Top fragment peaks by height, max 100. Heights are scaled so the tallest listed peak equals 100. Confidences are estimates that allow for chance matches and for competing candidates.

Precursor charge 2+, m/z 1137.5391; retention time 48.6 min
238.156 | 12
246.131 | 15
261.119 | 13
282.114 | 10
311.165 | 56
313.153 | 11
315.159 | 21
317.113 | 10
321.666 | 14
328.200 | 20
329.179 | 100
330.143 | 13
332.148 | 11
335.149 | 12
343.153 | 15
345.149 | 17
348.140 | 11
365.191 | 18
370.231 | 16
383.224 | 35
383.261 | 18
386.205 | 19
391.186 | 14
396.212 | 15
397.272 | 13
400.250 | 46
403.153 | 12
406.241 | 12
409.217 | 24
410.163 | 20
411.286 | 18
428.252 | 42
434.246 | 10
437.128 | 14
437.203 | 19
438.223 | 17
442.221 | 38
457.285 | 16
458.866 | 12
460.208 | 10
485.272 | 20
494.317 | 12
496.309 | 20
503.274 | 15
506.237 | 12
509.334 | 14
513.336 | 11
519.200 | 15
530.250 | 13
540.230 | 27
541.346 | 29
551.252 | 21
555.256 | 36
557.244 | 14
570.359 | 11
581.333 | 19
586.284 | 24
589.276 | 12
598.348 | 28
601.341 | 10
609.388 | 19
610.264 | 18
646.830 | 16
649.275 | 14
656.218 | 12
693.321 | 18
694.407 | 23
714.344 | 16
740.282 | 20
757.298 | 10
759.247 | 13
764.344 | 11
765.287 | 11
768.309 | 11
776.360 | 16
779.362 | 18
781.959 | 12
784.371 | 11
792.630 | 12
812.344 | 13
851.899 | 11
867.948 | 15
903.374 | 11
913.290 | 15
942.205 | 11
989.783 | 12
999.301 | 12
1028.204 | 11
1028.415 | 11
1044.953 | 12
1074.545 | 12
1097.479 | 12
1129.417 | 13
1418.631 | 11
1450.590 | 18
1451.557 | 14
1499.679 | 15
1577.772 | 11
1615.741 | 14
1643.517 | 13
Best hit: ITNVIGLLGTVSDSM[+15.9949]SDNFM[+15.9949]K
Assignment confidence: probable
Modified residues: oxidation on M15 and oxidation on M20
Chemical formula: C96H160N24O35S2
Matched intensity: 23%
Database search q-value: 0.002
Source protein: VWFD domain-containing protein (A0A516EZ61)
Location: 761-781
Precursor neutral mass: 2273.064 Da
Explained peaks:
b3: 329.179
b3-H2O: 311.165
a4: 400.250
b4: 428.252
y4: 555.256
b6: 598.348
b7-NH3: 694.407
y6-NH3: 740.282
b6-NH3: 581.333
y13: 1450.590
a6: 570.359

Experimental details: Taxonomy: Amphora coffeiformis. Adhesive isolated, solubilized with hydroxylamine, Superdex gel filtration for HMW component, optional anhydrous HF deglycosylation; SDS-PAGE, lanes cut into 4-10 slices, in-gel trypsin digestion; nanoLC-MS/MS on LTQ Orbitrap (180 min) or Impact HD QTOF (60 min). The sample: material: adhesive trail material; extract: purified HMW component; treatment: anhydrous HF; method: Impact HD QTOF, 60 min gradient. The digestion used trypsin.